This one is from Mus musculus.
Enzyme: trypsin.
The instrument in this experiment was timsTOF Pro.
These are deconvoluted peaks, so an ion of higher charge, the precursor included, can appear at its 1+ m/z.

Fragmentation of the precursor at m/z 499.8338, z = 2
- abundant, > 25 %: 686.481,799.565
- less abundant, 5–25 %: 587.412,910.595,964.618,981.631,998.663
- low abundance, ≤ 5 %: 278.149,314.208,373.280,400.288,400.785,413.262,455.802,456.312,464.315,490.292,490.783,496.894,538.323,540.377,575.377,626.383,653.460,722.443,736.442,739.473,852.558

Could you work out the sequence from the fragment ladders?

For the precursor at m/z 499.8338 in charge state 2+, the neutral mass is 997.653 Da.

Starting from water plus a proton (19.018), the y series reads from the C-terminus:
y(n) 373.280: +354.262 = a stretch that the mass alone does not identify
y(n) 587.412: +214.132 = a mass that would fit L/I + T
y(n) 686.481: +99.069 = V
y(n) 799.565: +113.084 = L/I
Delta mass, final y ion to intact peptide (MH+): 199.10 = a mass that would fit A + Q

b ions read from the N-terminal end; the starting point is a proton (1.007):
b(n) 626.383: +625.376 = a stretch that the mass alone does not identify
b(n) 739.473: +113.090 = L/I
b(n) 852.558: +113.085 = L/I
The whole peptide (MH+ - H2O) lies 128.09 above the last b ion, matching K

What the steps support is [gap 199.10]LV[gap 214.132]LLK; they leave the rest open. L stands for leucine or isoleucine, which have the same mass.

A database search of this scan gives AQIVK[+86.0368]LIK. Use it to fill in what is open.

199.10 Da is AQ, whose residues add up to 199.096.
214.132 Da is K[+86.0368], whose residues add up to 214.132.
Calculated mass 997.654 Da; observed 997.653 Da.

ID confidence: high, 90%
Identified fragments: 373.280 is y3, 587.412 is y4, 686.481 is y5, 799.565 is y6, 400.288 is y6^2+, 464.315 is y7^2+, 626.383 is b5, 739.473 is b6, 852.558 is b7, 910.595 is y7-NH3, 455.802 is y7-NH3^2+, 722.443 is b6-NH3, 998.663 is p, 314.208 is VK[+86.0368] internal, 540.377 is IVK[+86.0368]L internal